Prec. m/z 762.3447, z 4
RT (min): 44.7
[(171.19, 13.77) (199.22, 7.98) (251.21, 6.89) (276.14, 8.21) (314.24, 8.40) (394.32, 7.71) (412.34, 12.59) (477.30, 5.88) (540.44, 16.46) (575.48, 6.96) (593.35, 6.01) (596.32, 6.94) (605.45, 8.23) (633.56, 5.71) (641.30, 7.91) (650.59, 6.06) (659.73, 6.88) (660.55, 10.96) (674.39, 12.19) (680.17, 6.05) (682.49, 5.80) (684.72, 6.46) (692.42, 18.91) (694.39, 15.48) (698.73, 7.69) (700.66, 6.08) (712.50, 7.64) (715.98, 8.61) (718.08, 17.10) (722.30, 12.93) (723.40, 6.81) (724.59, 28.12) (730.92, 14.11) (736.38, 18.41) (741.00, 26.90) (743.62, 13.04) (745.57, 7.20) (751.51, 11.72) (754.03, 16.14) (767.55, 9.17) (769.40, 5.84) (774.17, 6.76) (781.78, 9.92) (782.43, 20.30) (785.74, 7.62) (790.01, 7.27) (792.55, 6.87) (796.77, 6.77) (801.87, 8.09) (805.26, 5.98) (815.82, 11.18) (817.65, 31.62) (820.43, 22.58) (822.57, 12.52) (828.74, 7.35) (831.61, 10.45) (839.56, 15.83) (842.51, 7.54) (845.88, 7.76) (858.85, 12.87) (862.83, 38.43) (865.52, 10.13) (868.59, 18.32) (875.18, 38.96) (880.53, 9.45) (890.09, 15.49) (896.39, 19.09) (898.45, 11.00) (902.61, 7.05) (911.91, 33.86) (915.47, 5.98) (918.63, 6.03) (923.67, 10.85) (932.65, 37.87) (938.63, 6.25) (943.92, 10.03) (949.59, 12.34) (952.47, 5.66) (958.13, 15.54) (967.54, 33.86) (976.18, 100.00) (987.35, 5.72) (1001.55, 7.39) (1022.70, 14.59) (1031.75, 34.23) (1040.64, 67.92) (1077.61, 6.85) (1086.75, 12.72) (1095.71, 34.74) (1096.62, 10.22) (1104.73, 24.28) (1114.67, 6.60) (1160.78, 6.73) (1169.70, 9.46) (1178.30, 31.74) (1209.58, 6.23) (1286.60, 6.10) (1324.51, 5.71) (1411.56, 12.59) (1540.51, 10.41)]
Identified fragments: 540.44 is y5; 724.59 is y13^2; 781.78 is y14^2; 817.65 is y15^2; 875.18 is y16^2; 932.65 is y17^2; 976.18 is y18^2; 1040.64 is y19^2; 694.39 is y19^3; 1104.73 is y20^2; 1178.30 is y21^2; 911.91 is y24^3; 199.22 is b2; 314.24 is b3; 477.30 is b4; 692.42 is b6; 839.56 is b7; 967.54 is b8; 923.67 is y17-18^2; 1031.75 is y19-18^2; 1095.71 is y20-18^2; 674.39 is b6-18; 949.59 is b8-18; 1209.58 is b21-18^2; 171.19 is a2; 822.57 is b7-17 or y22-18^3
Rank 1: VVDYSQFQESDDADEEYGRDSAPPAKK 0.98
Modified residues: none
Molecular formula: C130H192N34O51
Calculated mass: 3045.3476 Da
Precursor mass error: +0.7 ppm
Share of listed intensity explained: 47%
Measured neutral mass: 3045.350 Da

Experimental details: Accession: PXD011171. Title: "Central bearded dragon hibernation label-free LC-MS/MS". Species sampled: Pogona vitticeps. For digestion, trypsin was used. The data come from Orbitrap Fusion Lumos. MS2 resolution: low (0.5 m/z tolerance).